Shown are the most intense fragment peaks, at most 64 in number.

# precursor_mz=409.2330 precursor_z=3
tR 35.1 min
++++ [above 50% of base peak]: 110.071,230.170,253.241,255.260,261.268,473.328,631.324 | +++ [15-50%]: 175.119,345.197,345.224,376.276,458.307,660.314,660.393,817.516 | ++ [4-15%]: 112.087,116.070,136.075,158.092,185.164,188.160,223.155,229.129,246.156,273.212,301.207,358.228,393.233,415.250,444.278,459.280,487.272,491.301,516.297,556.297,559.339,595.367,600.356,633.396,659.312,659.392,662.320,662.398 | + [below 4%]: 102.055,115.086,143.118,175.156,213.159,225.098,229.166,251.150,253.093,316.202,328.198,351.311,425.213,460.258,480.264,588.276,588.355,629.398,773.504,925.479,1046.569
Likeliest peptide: [+229.1629]-AGTGDHLVAR (prob. 99%)
Formula: C49[13C]4H89N16[15N]O16 | Theoretical neutral mass: 1224.6778 Da | Mass error: -0.5 ppm | Intensity explained: 41% | Cleavages seen: 9 of 9 | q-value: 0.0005 | From protein: Caspase family p20 domain-containing protein (MGAL_10B031483, A0A8B6CGE4) | Protein positions: 134-143 | Precursor neutral mass: 1224.677 Da | Stretches of unproven order: none
Ions assigned: 110.071 = imm(H) | 631.324 = b5 | 230.170 = cleaved tag | 458.307 = y4 | 175.119 = y1 | 345.224 = y3 | 158.092 = y1-NH3 | 358.228 = b2 | 229.129 = y2-NH3 | 273.212 = a1 | 459.280 = b3 | 516.297 = b4 | 246.156 = y2 | 595.367 = y5 | 301.207 = b1 | 112.087 = imm(R-NH3) | 328.198 = y3-NH3 | 925.479 = y9

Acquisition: Sample source (organism): Mytilus galloprovincialis. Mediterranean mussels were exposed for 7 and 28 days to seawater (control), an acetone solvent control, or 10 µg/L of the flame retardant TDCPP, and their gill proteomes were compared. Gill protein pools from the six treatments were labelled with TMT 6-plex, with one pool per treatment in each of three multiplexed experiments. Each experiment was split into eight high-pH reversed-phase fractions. Conditions of this sample: run type: fraction series; material: gills; mixed conditions: control, solvent control (acetone) and TDCPP 10 µg/L at 7 and 28 days; extract: high pH reversed-phase peptide fraction; fraction: fraction 3. Proteins were subjected to digestion with trypsin. Mass spectrometer used: LTQ Orbitrap Elite.